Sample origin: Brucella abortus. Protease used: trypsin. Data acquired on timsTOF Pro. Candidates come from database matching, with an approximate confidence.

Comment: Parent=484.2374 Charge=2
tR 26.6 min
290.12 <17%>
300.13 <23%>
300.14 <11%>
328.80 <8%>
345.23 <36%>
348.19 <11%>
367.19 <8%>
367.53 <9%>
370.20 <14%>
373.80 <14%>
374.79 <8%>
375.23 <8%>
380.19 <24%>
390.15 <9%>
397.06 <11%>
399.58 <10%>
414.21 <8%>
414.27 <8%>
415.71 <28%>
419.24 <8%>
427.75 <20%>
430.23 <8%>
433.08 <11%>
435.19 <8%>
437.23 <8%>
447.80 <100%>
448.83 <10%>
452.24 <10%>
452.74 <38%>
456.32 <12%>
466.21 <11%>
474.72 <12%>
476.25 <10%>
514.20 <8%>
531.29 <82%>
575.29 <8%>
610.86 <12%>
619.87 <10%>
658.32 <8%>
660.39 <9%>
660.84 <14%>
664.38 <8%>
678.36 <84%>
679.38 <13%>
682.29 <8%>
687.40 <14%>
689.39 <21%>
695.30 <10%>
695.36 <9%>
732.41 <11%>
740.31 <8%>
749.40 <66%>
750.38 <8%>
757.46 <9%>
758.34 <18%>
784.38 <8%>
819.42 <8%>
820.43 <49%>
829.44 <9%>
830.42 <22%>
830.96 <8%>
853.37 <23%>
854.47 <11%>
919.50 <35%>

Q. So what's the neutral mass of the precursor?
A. From (m/z − 1.00728) × 2 we get 966.460 Da.

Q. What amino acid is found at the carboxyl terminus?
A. It is arginine (R).

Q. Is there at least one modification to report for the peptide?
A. Yes, oxidation on M1.

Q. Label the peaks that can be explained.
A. 290.12 b_3 | 345.23 y_3 | 452.24 precursor-CH4SO^2 | 531.29 y_5 | 678.36 y_6 | 749.40 y_7 | 820.43 y_8

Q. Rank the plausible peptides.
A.
- M[Oxidation]AAFADGIR, near certain, 99%

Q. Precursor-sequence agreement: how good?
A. With a calculated m/z of 484.2369, the error comes to +1.0 ppm.

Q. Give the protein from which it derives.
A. Glucose-6-phosphate isomerase (pgi, Q57F73), residues 126 to 134.